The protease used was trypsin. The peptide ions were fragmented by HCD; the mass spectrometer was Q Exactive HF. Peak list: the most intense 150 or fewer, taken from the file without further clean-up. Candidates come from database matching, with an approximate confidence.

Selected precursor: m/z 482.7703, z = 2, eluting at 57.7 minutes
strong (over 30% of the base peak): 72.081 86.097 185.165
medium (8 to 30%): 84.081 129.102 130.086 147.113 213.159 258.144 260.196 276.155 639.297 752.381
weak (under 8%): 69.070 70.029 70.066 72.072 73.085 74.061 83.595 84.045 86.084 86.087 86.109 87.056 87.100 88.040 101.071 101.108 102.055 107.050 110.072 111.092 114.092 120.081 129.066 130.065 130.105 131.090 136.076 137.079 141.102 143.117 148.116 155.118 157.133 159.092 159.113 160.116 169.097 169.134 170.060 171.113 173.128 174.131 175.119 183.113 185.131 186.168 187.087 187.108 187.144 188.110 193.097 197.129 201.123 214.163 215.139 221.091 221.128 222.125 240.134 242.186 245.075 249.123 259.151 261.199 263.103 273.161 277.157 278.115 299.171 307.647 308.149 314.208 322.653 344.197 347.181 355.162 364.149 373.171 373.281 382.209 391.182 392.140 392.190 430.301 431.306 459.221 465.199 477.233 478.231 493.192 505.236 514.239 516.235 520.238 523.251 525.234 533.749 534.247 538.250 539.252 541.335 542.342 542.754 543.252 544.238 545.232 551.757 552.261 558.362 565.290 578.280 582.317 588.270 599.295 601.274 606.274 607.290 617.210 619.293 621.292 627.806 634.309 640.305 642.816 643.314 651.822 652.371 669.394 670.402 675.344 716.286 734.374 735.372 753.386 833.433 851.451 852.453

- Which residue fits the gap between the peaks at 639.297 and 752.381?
  Difference 113.084, in line with leucine or isoleucine (L/I) (residue mass 113.084).

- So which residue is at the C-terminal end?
  Lysine (K)

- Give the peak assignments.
  86.097	immonium L/I
72.081	immonium V
185.165	a2
752.381	y6
213.159	b2
147.113	y1
129.102	y1-H2O
276.155	y2
84.081	immonium K-NH3
639.297	y5
258.144	y2-H2O
130.086	y1-NH3
538.250	y4
391.182	y3
753.386	y6 13C
215.139	int(LT)
84.045	immonium E-H2O
120.081	immonium F
851.451	y7
87.100	immonium L/I 13C
186.168	a2 13C
364.149	int(TFD)
187.144	int(LT-CO)
477.233	int(LTFD)
640.305	y5 13C
73.085	immonium V 13C
734.374	y6-H2O
263.103	int(FD)
493.192	int(TFDE)
214.163	b2 13C
245.075	int(DE)
221.128	int(TF-CO)
249.123	int(TF)
373.171	y3-H2O
539.252	y4 13C
621.292	y5-H2O
277.157	y2 13C
852.453	y7 13C
148.116	y1 13C
74.061	immonium T
101.108	immonium K
197.129	int(LT-H2O)
314.208	int(VLT)
130.105	y1-H2O 13C
102.055	immonium E
735.372	y6-H2O 13C
88.040	immonium D
520.238	y4-H2O
833.433	y7-H2O
131.090	y1-NH3 13C

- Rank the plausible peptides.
  IVLTFDEK (0.99)

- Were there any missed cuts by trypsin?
  No missed cleavages.

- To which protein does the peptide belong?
  Putative pectinesterase (PBR_1508, D8DTS3), residues 940 to 947 (shared; other genes: 1).

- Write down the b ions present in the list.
  b2.